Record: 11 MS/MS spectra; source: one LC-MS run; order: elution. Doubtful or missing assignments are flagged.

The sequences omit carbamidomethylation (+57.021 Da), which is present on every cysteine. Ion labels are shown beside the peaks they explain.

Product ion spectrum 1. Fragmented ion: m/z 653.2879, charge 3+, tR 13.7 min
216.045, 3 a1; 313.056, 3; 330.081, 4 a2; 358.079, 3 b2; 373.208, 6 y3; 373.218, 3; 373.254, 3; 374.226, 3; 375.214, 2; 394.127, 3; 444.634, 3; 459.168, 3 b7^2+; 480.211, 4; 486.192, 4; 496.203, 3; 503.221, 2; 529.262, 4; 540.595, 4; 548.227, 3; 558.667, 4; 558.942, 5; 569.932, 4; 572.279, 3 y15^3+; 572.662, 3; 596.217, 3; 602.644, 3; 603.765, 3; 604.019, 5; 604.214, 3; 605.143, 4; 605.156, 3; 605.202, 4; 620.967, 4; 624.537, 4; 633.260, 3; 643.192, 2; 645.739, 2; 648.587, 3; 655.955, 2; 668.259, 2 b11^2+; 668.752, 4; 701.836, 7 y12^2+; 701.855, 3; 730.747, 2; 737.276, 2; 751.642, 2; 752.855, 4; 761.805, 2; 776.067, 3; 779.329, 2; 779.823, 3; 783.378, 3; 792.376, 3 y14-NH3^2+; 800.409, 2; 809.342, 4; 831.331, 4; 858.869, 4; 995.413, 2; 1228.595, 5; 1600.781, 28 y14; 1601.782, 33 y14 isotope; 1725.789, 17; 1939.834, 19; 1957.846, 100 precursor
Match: Y[Phospho]NPTSHHTTTDHIPEK (strong)
Calculated monoisotopic mass: 1956.8367 Da
Taxon: Homo sapiens

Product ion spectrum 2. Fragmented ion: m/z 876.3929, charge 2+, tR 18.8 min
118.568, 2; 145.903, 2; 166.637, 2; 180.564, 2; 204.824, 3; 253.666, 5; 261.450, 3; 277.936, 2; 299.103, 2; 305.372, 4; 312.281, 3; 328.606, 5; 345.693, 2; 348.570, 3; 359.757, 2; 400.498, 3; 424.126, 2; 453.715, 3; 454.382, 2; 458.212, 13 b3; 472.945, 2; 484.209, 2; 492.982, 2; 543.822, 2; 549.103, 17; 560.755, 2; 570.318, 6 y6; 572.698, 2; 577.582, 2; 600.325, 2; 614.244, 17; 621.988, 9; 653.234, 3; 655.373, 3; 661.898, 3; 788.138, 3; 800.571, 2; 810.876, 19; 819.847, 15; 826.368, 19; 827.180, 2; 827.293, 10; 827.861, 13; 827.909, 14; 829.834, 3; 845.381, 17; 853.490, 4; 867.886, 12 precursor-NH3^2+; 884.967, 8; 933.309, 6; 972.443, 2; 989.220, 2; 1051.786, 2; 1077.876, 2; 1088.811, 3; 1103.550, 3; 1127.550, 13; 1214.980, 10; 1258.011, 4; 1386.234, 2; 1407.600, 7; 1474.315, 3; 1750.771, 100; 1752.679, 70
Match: RWDQTADQT[Phospho]PGATPK (weak); or RWDQT[Phospho]ADQTPGATPK (very weak)

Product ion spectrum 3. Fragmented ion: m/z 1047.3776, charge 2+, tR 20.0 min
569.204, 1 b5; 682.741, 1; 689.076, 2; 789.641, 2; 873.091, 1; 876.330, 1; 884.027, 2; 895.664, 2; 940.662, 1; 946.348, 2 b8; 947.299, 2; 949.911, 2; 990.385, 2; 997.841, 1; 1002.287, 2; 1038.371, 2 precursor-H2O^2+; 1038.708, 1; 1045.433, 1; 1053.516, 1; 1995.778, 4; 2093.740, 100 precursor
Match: KS[Phospho]SADTEFS[Phospho]DECTTAER (very weak); or KSS[Phospho]ADTEFS[Phospho]DECTTAER (very weak); or KS[Phospho]SADTEFSDECTT[Phospho]AER (very weak); or KS[Phospho]SADTEFSDECT[Phospho]TAER (very weak)

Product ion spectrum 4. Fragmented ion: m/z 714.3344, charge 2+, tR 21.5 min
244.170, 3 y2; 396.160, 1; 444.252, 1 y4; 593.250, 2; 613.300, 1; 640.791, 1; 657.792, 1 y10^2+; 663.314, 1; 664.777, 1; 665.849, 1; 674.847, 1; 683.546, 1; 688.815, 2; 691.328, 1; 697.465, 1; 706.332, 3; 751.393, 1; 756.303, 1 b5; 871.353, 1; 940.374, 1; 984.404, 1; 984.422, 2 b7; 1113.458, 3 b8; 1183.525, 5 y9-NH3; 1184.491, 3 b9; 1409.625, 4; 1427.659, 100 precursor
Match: LNEY[Phospho]RLDEAPK (strong)
Calculated monoisotopic mass: 1426.6494 Da
Taxon: Homo sapiens

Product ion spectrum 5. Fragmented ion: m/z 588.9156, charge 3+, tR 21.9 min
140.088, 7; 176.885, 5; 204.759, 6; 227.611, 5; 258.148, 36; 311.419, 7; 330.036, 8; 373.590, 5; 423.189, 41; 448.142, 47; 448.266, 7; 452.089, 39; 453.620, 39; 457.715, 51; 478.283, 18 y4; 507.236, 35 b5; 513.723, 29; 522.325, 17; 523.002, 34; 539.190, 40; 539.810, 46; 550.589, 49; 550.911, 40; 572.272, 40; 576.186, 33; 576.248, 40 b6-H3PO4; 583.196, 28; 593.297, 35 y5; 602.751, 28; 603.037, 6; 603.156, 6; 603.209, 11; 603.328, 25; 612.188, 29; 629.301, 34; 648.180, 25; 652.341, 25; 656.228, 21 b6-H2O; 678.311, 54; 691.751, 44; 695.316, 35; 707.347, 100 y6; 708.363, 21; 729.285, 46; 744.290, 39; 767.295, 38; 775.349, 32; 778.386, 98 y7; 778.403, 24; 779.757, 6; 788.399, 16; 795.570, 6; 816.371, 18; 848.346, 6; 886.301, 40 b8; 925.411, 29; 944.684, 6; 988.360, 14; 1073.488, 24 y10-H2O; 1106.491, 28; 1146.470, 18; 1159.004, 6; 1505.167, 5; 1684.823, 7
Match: HTGPNS[Phospho]PDTANDGFVR (strong); or HT[Phospho]GPNSPDTANDGFVR (very weak)
Calculated monoisotopic mass: 1763.7264 Da

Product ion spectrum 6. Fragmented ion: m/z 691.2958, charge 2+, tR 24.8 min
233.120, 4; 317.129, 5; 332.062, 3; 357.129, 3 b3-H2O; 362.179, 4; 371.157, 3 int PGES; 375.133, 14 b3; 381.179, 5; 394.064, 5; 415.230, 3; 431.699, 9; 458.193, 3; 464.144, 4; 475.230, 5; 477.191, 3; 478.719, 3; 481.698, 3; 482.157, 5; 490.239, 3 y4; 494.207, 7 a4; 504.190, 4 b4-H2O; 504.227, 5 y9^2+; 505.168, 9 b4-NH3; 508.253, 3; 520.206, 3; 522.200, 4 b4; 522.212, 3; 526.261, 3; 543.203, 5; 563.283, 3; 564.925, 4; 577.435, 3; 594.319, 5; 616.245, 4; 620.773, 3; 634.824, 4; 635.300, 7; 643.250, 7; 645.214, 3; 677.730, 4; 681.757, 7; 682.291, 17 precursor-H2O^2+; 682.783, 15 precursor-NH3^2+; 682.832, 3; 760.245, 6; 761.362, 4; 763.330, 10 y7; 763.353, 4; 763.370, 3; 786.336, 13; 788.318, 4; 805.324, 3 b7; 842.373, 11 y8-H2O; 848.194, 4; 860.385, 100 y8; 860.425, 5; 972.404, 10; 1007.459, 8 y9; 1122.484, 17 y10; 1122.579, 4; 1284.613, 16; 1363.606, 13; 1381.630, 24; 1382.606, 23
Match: QMDFPGESSNNR (very strong)
Calculated monoisotopic mass: 1380.5728 Da
Taxon: Homo sapiens

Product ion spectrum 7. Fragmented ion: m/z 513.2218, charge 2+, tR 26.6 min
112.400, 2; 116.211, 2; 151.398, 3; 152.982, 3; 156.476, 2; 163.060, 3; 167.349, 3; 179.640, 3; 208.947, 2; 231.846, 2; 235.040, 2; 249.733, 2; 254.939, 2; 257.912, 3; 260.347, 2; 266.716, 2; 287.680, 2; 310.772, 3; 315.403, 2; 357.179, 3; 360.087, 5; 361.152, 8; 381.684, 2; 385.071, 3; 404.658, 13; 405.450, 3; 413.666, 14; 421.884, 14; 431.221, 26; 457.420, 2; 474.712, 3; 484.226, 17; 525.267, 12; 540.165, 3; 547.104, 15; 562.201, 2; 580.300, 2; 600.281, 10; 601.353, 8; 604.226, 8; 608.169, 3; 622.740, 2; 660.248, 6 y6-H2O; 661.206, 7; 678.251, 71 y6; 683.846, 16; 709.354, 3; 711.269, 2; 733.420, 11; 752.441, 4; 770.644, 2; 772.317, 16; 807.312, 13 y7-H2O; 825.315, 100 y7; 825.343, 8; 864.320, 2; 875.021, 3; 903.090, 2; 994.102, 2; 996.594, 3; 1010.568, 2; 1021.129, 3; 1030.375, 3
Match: SLFGSGY[Phospho]SK (weak)

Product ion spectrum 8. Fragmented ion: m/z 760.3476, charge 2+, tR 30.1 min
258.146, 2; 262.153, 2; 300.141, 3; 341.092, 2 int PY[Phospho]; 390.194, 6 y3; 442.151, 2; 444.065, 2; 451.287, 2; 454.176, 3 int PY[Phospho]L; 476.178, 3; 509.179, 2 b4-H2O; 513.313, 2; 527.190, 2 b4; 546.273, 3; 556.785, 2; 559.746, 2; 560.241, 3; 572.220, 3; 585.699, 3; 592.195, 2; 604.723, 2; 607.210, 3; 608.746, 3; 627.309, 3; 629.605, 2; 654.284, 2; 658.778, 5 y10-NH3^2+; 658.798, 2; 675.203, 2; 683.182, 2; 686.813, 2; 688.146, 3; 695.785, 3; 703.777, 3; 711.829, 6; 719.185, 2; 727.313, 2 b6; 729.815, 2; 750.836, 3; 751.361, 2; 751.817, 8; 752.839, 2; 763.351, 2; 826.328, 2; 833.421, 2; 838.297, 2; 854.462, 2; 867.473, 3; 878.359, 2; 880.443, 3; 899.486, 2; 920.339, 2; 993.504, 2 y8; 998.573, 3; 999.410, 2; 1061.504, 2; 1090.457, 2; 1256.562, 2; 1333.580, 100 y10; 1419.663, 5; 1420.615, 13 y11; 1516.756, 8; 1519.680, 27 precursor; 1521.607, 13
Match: VSPY[Phospho]LSQFQQDK (strong)
Calculated monoisotopic mass: 1518.6756 Da
Taxon: Homo sapiens

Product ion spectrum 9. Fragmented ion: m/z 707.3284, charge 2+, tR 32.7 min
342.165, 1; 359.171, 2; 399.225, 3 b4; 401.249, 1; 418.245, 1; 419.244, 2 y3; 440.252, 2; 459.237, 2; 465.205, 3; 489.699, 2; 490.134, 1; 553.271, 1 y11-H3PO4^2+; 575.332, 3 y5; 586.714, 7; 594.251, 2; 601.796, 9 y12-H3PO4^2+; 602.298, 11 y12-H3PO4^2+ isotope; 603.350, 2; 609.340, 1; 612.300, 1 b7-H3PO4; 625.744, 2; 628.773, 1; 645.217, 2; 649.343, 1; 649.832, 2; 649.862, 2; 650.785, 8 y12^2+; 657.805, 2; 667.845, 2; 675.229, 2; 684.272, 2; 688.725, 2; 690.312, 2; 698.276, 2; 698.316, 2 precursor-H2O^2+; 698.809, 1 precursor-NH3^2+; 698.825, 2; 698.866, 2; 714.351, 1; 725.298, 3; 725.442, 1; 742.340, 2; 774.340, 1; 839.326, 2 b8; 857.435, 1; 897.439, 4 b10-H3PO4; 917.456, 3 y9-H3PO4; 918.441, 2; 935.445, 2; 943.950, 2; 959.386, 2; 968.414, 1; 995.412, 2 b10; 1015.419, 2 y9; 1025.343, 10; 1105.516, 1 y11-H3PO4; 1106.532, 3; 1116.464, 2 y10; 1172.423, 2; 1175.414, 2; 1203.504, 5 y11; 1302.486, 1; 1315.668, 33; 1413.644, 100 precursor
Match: LPSTS[Phospho]GSEGVPFR (weak); or LPSTSGS[Phospho]EGVPFR (weak)
Taxon: Homo sapiens

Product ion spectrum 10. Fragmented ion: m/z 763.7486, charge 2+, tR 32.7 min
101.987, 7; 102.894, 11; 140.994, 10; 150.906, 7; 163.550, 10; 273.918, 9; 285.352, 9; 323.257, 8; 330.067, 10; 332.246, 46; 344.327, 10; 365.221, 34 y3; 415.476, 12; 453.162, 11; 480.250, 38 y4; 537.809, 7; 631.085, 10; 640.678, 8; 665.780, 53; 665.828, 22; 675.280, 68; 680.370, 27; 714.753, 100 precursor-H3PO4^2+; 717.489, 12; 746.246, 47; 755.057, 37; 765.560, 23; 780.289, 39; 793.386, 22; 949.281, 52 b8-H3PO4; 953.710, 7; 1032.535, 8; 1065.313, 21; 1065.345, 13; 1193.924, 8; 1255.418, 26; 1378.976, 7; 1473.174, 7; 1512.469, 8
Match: [Gln->pyro-Glu]-QHS[Phospho]S[Phospho]DSFDDAFK (very weak); or [Gln->pyro-Glu]-QHS[Phospho]SDS[Phospho]FDDAFK (very weak); or [Gln->pyro-Glu]-QHSS[Phospho]DS[Phospho]FDDAFK (very weak)

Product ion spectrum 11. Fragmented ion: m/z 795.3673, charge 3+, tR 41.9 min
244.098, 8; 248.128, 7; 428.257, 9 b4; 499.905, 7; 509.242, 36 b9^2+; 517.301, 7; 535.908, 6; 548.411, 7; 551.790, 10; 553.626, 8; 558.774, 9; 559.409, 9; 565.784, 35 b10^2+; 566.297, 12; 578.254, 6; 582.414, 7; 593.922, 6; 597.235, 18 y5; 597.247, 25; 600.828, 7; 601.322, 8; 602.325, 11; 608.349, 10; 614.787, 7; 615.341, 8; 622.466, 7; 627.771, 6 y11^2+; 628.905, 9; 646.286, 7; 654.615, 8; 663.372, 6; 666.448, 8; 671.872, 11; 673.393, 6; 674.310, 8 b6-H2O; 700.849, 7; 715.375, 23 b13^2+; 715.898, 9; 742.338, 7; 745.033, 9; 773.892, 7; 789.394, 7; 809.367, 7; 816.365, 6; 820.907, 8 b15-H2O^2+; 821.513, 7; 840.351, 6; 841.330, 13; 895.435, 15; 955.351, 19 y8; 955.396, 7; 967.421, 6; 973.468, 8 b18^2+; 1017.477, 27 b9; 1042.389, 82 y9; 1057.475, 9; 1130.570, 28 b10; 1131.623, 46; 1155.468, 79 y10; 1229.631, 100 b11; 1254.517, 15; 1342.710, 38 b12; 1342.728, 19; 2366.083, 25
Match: GRLTPS[Phospho]PDIIVLSDNEASS[Phospho]PR (moderate); or GRLTPS[Phospho]PDIIVLSDNEAS[Phospho]SPR (very weak); or GRLT[Phospho]PSPDIIVLSDNEASS[Phospho]PR (very weak)
Taxon: Homo sapiens

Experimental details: Taxonomy: Homo sapiens. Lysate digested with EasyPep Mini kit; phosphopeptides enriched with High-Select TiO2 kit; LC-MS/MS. The sample: strain: HEK293T; material: cell lysate; extract: TiO2 phosphopeptide enrichment. The peptides come from proteins digested with trypsin.